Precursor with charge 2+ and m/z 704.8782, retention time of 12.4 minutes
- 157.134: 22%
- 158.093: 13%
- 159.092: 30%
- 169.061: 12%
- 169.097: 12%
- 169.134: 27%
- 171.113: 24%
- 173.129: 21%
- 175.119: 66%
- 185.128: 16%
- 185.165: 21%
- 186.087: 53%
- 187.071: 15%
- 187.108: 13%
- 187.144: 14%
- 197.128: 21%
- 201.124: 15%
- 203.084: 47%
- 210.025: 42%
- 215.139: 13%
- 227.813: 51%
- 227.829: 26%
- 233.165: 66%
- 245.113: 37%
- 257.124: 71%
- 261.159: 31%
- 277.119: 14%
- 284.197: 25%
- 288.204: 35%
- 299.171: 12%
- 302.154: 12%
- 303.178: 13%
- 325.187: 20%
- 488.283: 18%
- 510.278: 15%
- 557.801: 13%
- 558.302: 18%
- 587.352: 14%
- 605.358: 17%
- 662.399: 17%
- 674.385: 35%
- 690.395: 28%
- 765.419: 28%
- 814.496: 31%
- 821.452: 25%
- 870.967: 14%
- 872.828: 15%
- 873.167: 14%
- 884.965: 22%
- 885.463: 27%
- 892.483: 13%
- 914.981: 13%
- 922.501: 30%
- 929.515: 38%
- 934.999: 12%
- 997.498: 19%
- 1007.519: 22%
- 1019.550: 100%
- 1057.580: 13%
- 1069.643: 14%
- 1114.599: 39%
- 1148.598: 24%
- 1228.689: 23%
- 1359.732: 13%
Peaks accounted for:
175.12,y1
488.28,y4
587.35,y5
674.39,y6
821.45,y7
922.50,y8
1019.55,y9
510.28,y9(2+)
1148.60,y10
261.16,b2
158.09,y1-NH3
233.17,a2
284.20,internal-VLA
Match: LFEPTFSVLAER (95%)
Mods: none
Elemental formula: C66H101N15O19
Precursor error: +1.4 ppm
Matched intensity: 28%
Backbone bonds with an ion: 8 of 11
Precursor neutral mass: 1407.742 Da

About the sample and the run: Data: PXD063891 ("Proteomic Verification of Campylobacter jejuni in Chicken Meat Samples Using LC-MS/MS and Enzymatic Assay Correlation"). Experimental condition: material: bacterial colonies isolated from retail chicken meat; medium: selective agar, microaerobic, 37 °C; extract: whole-cell lysate, in-gel trypsin digest. Digest: trypsin. The mass spectrometer was Orbitrap Exploris 240.